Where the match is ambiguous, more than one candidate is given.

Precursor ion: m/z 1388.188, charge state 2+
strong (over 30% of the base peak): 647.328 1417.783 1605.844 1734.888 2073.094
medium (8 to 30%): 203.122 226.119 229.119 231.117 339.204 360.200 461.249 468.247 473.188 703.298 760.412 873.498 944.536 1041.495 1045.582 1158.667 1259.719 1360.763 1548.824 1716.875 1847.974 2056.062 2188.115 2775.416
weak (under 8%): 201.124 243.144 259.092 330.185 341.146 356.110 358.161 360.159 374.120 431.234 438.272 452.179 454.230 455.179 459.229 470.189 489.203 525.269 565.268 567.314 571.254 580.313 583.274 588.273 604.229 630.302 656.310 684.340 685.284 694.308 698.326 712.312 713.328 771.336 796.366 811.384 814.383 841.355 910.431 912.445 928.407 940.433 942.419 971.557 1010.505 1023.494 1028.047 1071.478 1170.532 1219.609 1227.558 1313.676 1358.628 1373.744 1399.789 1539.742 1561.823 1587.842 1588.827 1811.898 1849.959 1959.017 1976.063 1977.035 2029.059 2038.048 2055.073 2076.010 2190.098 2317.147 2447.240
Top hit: VMVEEDPQLEGMGTTLTALLWTGQR
Posterior probability: 99%
Calculated monoisotopic mass: 2774.3619 Da | Explained intensity: 88% | Protein match: PP2C-family Ser/Thr phosphatase (pstP1, A0ABY3Z268) | Residues: 95-119 | Observed mass: 2774.361 Da
Fragment assignments: 360.200 [y3+]; 461.249 [y4+]; 647.328 [y5+]; 760.412 [y6+]; 873.498 [y7+]; 944.536 [y8+]; 1045.582 [y9+]; 1158.667 [y10+]; 1259.719 [y11+]; 1360.763 [y12+]; 1417.783 [y13+]; 1548.824 [y14+]; 1605.844 [y15+]; 1734.888 [y16+]; 1847.974 [y17+]; 2073.094 [y19+]; 2188.115 [y20+]; 2317.147 [y21+]; 231.117 [b2+]; 330.185 [b3+]; 459.229 [b4+]; 588.273 [b5+]; 703.298 [b6+]; 928.407 [b8+]; 1041.495 [b9+]; 1170.532 [b10+]; 1227.558 [b11+]; 630.302 [y5-NH3+]; 1587.842 [y15-H2O+]; 1588.827 [y15-NH3+]; 1716.875 [y16-H2O+]; 1959.017 [y18-NH3+]; 2055.073 [y19-H2O+]; 2056.062 [y19-NH3+]; 1028.047 [y19-H2O++]; 685.284 [b6-H2O+]; 1023.494 [b9-H2O+]; 203.122 [a2+]; 431.234 [a4+]; 201.124 [internal VE-CO]; 226.119 [internal PQ]; 229.119 [internal VE]; 259.092 [internal EE]; 339.204 [internal PQL]; 341.146 [internal DPQ]; 356.110 [internal EED-H2O]; 358.161 [internal VEE]; 360.159 [internal MVE]; 374.120 [internal EED]; 454.230 [internal DPQL]; 468.247 [internal PQLE]; 470.189 [internal EDPQ]; 473.188 [internal VEED]; 489.203 [internal MVEE]; 525.269 [internal PQLEG]; 656.310 [internal PQLEGM]

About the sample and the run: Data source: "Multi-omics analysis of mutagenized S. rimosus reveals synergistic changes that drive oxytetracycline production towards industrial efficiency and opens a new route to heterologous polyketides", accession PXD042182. Biological source: Streptomyces rimosus subsp. rimosus. Experimental condition: material: cells. Proteolysis was carried out with trypsin. Analysis was carried out on Q Exactive HF. These are deconvoluted peaks, so an ion of higher charge, the precursor included, can appear at its 1+ m/z.